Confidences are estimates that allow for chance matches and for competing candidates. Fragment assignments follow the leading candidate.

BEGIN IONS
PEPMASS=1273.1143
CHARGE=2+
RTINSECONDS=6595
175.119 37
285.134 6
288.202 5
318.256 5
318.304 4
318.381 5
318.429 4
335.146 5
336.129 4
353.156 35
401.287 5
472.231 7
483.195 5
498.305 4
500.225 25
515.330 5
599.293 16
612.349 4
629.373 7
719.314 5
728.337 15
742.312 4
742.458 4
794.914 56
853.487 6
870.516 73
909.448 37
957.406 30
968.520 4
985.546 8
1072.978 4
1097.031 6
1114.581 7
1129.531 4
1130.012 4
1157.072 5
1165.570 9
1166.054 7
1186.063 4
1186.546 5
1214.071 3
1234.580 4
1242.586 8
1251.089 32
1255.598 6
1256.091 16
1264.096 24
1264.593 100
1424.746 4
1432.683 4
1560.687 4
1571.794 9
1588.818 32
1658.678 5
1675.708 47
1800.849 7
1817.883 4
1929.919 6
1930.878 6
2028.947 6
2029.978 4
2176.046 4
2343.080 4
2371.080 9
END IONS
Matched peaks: 175.12: y1 +R; 288.20: y2 +L; 401.29: y3 +L; 515.33: y4 +N; 629.37: y5 +N; 742.46: y6 +I; 870.52: y7 +Q; 985.55: y8 +D; 1114.58: y9 +E; 1588.82: y13; 794.91: y13 2+; 1817.88: y16 +GGD; 909.45: y16 2+; 1097.03: y19 2+ +FVE; 1165.57: y20 2+ +H; 353.16: b3 +TNH; 500.23: b4 +F; 599.29: b5 +V; 728.34: b6 +E; 957.41: b9 +GGD; 1560.69: b14; 1675.71: b15 +D; 1072.98: b19 2+; 1186.06: b21 2+ +LL; 498.31: y4-NH3; 612.35: y5-NH3; 853.49: y7-NH3; 968.52: y8-NH3; 1571.79: y13-NH3; 1800.85: y16-NH3; 1929.92: y17-NH3; 2176.05: y19-NH3; 1214.07: y21-NH3 2+; 335.15: b3-H2O; 336.13: b3-NH3; 483.20: b4-NH3; 1658.68: b15-NH3; 472.23: a4; 1264.10: prec-H2O 2+; 1264.59: prec-NH3 2+; 285.13: int(HF)
Proposed sequence: TNHFVEGGDFGNREDQINNLLR
Posterior probability: 0.99
Modified residues: none
Calculated monoisotopic mass: 2544.2106 Da
Precursor error: +1.4 ppm
Protein: Large ribosomal subunit protein uL30 (rpl-7, O01802)
Location: 220-241
Protein's organism: Caenorhabditis elegans
Neutral mass: 2544.214 Da
Residues the ladder does not order: T1-N2, G7-D9, F10-R13

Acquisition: Species listed for the study: Caenorhabditis elegans and Homo sapiens. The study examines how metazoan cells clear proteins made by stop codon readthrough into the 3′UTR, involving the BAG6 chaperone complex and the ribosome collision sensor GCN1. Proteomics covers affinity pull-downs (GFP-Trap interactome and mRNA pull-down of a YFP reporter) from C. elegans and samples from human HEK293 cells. Enzyme: trypsin. Instrument: Q Exactive HF, HCD.